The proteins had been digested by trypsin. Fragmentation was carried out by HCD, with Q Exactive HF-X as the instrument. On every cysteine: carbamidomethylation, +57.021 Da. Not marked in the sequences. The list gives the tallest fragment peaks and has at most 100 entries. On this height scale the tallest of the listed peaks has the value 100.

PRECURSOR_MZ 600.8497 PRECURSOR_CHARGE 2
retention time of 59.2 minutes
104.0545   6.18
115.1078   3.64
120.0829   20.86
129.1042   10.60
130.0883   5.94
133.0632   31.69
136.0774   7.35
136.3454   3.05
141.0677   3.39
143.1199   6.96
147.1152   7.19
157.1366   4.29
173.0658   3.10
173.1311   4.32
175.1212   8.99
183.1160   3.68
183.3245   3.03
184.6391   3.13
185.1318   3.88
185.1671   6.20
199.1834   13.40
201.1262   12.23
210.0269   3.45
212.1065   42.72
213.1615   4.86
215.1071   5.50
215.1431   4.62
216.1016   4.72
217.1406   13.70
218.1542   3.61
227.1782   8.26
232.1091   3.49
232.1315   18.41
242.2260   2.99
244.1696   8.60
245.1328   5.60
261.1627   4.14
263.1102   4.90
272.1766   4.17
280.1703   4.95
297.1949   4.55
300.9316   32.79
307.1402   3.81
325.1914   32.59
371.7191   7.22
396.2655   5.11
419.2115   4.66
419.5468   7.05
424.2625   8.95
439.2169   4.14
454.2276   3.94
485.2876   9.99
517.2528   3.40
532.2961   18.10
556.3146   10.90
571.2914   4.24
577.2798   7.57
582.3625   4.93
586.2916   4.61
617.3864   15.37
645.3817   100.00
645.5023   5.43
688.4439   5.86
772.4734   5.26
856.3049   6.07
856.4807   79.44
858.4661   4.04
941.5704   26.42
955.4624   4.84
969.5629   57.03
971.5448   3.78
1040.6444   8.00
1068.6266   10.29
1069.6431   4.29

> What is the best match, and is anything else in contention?
RFDLIPNLVN (99%)

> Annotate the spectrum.
645.3817: b(5)
856.4807: b(7)
969.5629: b(8)
212.1065: internal-PN
325.1914: internal-IPN
133.0632: y(1)
941.5704: a(8)
120.0829: immonium F
232.1315: y(2)
532.2961: b(4)
617.3864: a(5)
199.1834: internal-LI-CO
556.3146: y(5)
1068.6266: b(9)
485.2876: b(8) 2+
424.2625: internal-PNLV
227.1782: internal-LI
1040.6444: a(9)
371.7191: b(6) 2+
185.1671: internal-LV-CO
215.1071: y(2)-NH3
213.1615: internal-LV
419.2115: b(3)

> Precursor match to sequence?
The expected m/z is 600.8404, making the error +15.5 ppm.

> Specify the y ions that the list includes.
y1, y2 and y5.

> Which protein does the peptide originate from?
LemA family protein (lemA, A0A1D2KQS5, Brochothrix thermosphacta), residues 50 to 59.